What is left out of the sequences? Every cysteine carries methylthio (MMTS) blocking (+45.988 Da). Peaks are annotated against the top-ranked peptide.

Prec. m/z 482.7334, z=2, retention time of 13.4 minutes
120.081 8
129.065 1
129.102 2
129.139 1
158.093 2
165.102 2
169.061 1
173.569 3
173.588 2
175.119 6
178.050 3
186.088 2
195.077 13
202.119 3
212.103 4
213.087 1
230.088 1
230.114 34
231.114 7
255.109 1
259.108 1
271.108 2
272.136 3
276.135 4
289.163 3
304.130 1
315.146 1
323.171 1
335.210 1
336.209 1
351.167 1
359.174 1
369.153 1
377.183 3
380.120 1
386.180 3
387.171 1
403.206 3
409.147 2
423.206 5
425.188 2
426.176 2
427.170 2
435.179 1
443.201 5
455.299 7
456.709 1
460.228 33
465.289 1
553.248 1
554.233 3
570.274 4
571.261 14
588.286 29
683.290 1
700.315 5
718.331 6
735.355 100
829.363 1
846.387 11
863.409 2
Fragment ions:
| m/z | ion |
|---|---|
| 120.08 | imm(F) |
| 158.09 | y1-NH3+ |
| 175.12 | y1+ |
| 186.09 | int. QG |
| 202.12 | a2+ |
| 212.10 | b2-H2O+ |
| 213.09 | b2-NH3+ |
| 230.11 | b2+ |
| 272.14 | y2-NH3+ |
| 276.14 | int. QF |
| 289.16 | y2+ |
| 359.17 | b3-H2O+ |
| 377.18 | b3+ |
| 386.18 | y3-NH3+ |
| 403.21 | y3+ |
| 443.20 | y4-NH3+ |
| 460.23 | y4+ |
| 571.26 | y5-NH3+ |
| 588.29 | y5+ |
| 718.33 | y6-NH3+ |
| 735.36 | y6+ |
| 846.39 | y7-NH3+ |
| 863.41 | y7+ |
Proposed peptide: TQFQGNNR
Conf.: secure
Other possibilities: none
Modified residues: none
Elemental formula: C39H61N15O14
Precursor error: +0.0 ppm
Cleavages seen: 7 of 7
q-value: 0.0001
Protein match: Odorant-binding protein 1a (Obp1a, Q9D3H2)
Order not shown by the fragments: none

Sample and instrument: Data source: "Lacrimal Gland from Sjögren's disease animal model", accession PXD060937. Sampled organism(s): Mus musculus. Conditions of this sample: material: lacrimal gland; strain: BALB/c; health: healthy control; time: 38 weeks of age; extract: urea lysate, S-Trap tryptic digest. The protein sample was treated with trypsin for digestion. Instrument = Orbitrap Fusion ETD; fragmentation = HCD.